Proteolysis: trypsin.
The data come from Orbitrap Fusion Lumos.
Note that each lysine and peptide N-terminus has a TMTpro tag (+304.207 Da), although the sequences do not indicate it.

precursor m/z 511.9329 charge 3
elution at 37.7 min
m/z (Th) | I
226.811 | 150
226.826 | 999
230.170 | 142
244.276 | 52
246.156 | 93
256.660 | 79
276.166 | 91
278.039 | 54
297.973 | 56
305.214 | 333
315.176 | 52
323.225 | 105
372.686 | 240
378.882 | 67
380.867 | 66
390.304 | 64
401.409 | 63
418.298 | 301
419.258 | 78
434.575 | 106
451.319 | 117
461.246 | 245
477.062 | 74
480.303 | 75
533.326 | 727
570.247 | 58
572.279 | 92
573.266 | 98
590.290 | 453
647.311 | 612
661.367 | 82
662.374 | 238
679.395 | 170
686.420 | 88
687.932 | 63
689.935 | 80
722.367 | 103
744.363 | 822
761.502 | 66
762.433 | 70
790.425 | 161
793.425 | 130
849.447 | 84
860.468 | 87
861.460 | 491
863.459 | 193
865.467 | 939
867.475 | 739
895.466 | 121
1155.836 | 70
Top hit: LDEQPGETNAR
ID confidence: 99%
Elemental formula: C57[13C]7H105N17[15N]2O24; Error: +0.9 ppm; Backbone bonds with an ion: 8 of 10; Neutral mass: 1532.777 Da
Annotated peaks: 246.156 y2, 305.214 whole tag, 372.686 y7^2, 390.304 a1, 418.298 b1, 461.246 y4, 533.326 b2, 572.279 y5-H2O, 573.266 y5-NH3, 590.290 y5, 647.311 y6, 662.374 b3, 744.363 y7, 762.433 a4, 790.425 b4